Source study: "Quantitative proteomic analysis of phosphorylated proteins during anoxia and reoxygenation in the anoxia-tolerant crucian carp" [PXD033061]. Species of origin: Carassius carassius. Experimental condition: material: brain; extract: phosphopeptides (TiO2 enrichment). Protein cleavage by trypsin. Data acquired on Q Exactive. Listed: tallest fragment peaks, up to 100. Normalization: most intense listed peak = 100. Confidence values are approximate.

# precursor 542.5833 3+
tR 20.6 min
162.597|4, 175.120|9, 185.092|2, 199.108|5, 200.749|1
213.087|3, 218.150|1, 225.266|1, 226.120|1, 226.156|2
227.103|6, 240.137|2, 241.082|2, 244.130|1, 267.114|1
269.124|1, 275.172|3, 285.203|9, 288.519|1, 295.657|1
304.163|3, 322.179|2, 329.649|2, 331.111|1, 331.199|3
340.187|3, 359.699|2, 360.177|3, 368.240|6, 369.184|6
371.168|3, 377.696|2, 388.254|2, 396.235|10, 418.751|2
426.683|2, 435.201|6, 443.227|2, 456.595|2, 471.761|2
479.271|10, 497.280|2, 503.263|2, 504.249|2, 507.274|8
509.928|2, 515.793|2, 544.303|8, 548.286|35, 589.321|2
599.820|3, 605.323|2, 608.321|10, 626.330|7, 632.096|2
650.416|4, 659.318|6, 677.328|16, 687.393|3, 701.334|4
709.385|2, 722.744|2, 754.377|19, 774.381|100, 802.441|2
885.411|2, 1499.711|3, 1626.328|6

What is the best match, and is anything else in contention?
RKT[Phospho]EEQPELMER
Posterior probability: 99%

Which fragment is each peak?
- y1, 175.120
- internal PE-CO, 199.108
- internal QP, 226.120
- internal PE, 227.103
- b2, 285.203
- y2, 304.163
- internal PEL, 340.187
- b3-H3PO4, 368.240
- b6-H3PO4²⁺, 377.696
- b6²⁺, 426.683
- y3, 435.201
- b4-H3PO4, 497.280
- p-H3PO4³⁺, 509.928
- y4, 548.286
- b5-H3PO4, 626.330
- y5-H2O, 659.318
- y5, 677.328
- b6-H3PO4, 754.377
- y6, 774.381
- y7-NH3, 885.411

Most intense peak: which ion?
Ion y6 is the peak at m/z 774.381: the last 6 residues (PELMER), charge 1+.

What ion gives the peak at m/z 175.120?
The peak at m/z 175.120 is the ion y1, which here means the last residue (R), charge 1+.

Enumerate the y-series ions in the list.
y1, y2, y3, y4, y5 and y6.